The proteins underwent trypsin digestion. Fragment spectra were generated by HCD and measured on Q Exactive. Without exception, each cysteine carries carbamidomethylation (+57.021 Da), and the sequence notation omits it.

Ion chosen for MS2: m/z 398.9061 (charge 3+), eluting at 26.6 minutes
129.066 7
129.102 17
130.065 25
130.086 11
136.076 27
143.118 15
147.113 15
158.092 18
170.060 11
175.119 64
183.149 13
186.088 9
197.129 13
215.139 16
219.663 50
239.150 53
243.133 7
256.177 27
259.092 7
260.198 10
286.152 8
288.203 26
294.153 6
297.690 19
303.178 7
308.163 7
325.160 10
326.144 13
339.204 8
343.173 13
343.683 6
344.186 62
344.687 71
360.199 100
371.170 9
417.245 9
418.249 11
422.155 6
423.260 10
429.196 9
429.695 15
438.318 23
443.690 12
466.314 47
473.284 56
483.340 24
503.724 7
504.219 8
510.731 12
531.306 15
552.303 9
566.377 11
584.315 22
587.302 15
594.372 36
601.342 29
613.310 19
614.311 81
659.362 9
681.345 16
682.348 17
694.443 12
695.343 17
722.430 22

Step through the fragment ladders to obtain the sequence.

Precursor record: m/z 398.9061 | charge 3+ | neutral mass 1193.696 Da.

y ions: C-terminus first, starting mass water plus a proton (19.018):
y1 175.119: +156.101 = R
y2 303.178: +128.059 = Q
y3 360.199: +57.021 = G
y4 473.284: +113.085 = L/I
y5 601.342: +128.058 = Q
From the last y ion up to MH+: 593.36 = a stretch that the mass alone does not identify

b ions, from the N-terminus, starting at a proton (1.007):
b2 256.177: +255.170 = a gap (could be R + V, in either order)
b4 466.314: +210.137 = a gap (could be L/I + P, in either order)
b5 594.372: +128.058 = Q
b6 722.430: +128.058 = Q

Together the steps give [255.170 Da][210.137 Da]QQLGQR, with each open stretch written as its mass. Each L may be isoleucine.

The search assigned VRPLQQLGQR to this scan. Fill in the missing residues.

Gap 255.170 -> VR (255.170)
Gap 210.137 -> PL (210.137)
The whole peptide comes to 1193.699 Da, against 1193.696 measured.

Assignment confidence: secure, 99%
Annotation:
158.09  y1-NH3
175.12  y1
239.15  b2-NH3
256.18  b2
286.15  y2-NH3
297.69  b5^2+
303.18  y2
339.20  int. PLQ
343.17  y3-NH3
360.20  y3
438.32  a4
466.31  b4
473.28  y4
566.38  a5
584.32  y5-NH3
594.37  b5
601.34  y5
722.43  b6